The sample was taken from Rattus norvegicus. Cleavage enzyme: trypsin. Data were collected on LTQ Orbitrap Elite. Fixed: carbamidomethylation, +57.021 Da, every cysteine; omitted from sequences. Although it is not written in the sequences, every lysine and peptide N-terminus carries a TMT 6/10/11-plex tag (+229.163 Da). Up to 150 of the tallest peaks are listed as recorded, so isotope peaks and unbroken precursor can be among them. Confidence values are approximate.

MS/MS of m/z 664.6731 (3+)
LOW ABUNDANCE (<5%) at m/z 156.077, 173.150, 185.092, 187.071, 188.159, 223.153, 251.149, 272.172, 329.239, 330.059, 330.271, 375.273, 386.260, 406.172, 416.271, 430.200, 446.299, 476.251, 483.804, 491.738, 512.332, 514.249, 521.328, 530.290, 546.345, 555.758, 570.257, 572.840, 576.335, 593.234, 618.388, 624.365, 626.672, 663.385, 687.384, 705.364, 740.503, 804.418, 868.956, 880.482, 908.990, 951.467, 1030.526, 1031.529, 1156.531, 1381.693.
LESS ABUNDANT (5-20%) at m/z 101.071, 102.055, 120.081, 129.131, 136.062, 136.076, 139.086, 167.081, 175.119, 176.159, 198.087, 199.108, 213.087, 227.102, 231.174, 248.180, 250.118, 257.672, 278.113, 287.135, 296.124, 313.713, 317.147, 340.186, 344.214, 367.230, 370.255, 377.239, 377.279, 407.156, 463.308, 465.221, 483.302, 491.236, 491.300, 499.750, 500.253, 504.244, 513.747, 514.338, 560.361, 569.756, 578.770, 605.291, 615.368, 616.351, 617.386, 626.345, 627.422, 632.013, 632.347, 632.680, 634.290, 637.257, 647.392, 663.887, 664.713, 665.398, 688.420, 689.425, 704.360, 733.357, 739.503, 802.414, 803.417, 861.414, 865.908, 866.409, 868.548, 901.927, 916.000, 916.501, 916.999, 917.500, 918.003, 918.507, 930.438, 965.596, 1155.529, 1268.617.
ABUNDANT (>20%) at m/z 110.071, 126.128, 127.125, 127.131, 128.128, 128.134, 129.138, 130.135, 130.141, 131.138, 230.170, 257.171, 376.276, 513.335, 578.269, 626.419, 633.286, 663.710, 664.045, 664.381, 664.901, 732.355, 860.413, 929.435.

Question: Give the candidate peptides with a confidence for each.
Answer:
- NCEVQS(ph)PELLHK [99%]

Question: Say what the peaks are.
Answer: imm. Q (101.071), imm. E (102.055), imm. H (110.071), reporter ion (126.128), reporter ion (127.125), reporter ion (127.131), reporter ion (128.128), reporter ion (128.134), reporter ion (129.131), reporter ion (129.138), reporter ion (130.135), reporter ion (130.141), reporter ion (131.138), internal PE-CO (199.108), internal PE (227.102), tag ion (230.170), tag ion isotope (231.174), internal LH (251.149), y2^2 (257.171), y2^2 isotope (257.672), y3^2 (313.713), internal PEL (340.186), b1 (344.214), y4^2 (370.255), y1 (376.276), y1 isotope (377.279), a2 (476.251), y6^2 (483.302), y6^2 isotope (483.804), b2 (504.244), y2 (513.335), y2 isotope (514.338), a3 (605.291), y3 (626.419), y3 isotope (627.422), p-H3PO4^3 (632.013), p-H3PO4^3 isotope (632.347), p-H3PO4^3 2nd isotope (632.680), b3 (633.286), b3 isotope (634.290), a4 (704.360), a4 isotope (705.364), b4 (732.355), b4 isotope (733.357), y4 (739.503), y4 isotope (740.503), b5 (860.413), b5 isotope (861.414), y5 (868.548), b6-H3PO4 (929.435), b6-H3PO4 isotope (930.438), y6 (965.596), b8-H3PO4 (1155.529), b8-H3PO4 isotope (1156.531), b9-H3PO4 (1268.617), b10-H3PO4 (1381.693)

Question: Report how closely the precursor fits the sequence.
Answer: Compared with the calculated m/z (664.6724), the error amounts to +1.1 ppm.

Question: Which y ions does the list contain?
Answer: y1, y2, y3, y4, y5 and y6.